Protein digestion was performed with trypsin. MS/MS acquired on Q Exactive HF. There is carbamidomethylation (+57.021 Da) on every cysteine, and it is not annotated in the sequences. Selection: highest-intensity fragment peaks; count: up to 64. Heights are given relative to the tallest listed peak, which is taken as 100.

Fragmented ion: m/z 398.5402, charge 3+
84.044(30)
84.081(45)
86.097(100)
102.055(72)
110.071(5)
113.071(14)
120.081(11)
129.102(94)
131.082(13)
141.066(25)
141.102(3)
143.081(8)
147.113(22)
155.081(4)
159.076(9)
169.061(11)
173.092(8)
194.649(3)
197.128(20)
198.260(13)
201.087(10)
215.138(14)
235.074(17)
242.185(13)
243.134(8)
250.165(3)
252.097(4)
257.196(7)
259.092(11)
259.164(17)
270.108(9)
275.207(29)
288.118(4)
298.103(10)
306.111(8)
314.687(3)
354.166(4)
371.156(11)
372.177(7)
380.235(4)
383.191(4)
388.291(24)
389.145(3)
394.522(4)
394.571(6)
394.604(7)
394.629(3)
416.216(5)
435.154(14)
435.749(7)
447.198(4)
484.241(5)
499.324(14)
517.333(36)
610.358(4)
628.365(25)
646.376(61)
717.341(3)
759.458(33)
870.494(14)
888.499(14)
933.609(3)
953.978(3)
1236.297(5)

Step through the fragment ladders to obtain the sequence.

The precursor appears at m/z 398.5402 with charge 3+; its neutral mass is 1192.599 Da.

y ladder (C-terminus first), start = water + proton (19.018):
y1 147.113: +128.095 = K
y2 275.207: +128.094 = K
y3 388.291: +113.084 = L/I
y4 517.333: +129.042 = E
y5 646.376: +129.043 = E
y6 759.458: +113.082 = L/I
y7 888.499: +129.041 = E
Between the last y ion and the whole peptide (MH+): 305.11 = unidentified residues

b fragments, read from the N-terminus, starting with one proton (1.007):
b2 235.074: +234.067 = a gap (could be M(+15.99) + S, in either order)
b3 306.111: +71.037 = A
b4 435.154: +129.043 = E

Putting the steps together: <234.067>AELEELKK. This is not a full sequence. Any L could be I.

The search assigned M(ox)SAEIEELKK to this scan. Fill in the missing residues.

M(ox)S accounts for the 234.067 gap (calc. 234.067).
Calculated mass 1192.601 Da; observed 1192.599 Da.

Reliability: firm
Assignments: 84.044 [Imm-E-H2O]; 84.081 [Imm-K-NH3]; 86.097 [Imm-L/I]; 102.055 [Imm-E]; 129.102 [y1-H2O]; 131.082 [int. SA-CO]; 141.066 [int. SA-H2O]; 147.113 [y1]; 159.076 [int. SA]; 173.092 [int. AE-CO]; 194.649 [y3^2]; 201.087 [int. AE]; 215.138 [int. EI-CO]; 235.074 [b2]; 242.185 [int. LK]; 243.134 [int. EI]; 250.165 [y4-H2O^2]; 257.196 [y2-H2O]; 259.092 [int. EE]; 270.108 [int. SAE-H2O]; 275.207 [y2]; 288.118 [int. SAE]; 306.111 [b3]; 314.687 [y5-H2O^2]; 354.166 [int. EIE-H2O]; 371.156 [b4-CH4SO]; 372.177 [int. EIE]; 380.235 [y6^2]; 388.291 [y3]; 435.154 [b4]; 435.749 [y7-H2O^2]; 484.241 [b5-CH4SO]; 499.324 [y4-H2O]; 517.333 [y4]; 628.365 [y5-H2O]; 646.376 [y5]; 759.458 [y6]; 870.494 [y7-H2O]; 888.499 [y7]